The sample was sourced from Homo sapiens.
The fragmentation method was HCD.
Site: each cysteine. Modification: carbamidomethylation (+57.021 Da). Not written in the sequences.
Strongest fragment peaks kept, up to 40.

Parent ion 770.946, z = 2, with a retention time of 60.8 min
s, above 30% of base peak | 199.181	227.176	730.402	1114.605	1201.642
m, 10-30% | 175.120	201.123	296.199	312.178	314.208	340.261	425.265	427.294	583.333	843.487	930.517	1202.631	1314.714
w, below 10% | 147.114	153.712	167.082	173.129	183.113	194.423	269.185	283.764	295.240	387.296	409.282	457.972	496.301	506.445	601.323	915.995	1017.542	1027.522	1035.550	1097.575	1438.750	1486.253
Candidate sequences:
* LLLSPSSLFSALHR, 0.50
* ILLSPSSLFSALHR, 0.50
Peak annotations for the first candidate:
y10	1114.605
b2	227.176
a2	199.181
y6	730.402
y11	1201.642
y5	583.333
b4	427.294
b3	340.261
internal LS	201.123
y1	175.120
internal LLS-H2O	296.199
y2	312.178
internal LLS	314.208
y7	843.487
y12	1314.714
y3	425.265
y8	930.517
b4-H2O	409.282
y11^2	601.323
y4	496.301
y9	1017.542
y10-NH3	1097.575
internal LS-CO	173.129
internal LS-H2O	183.113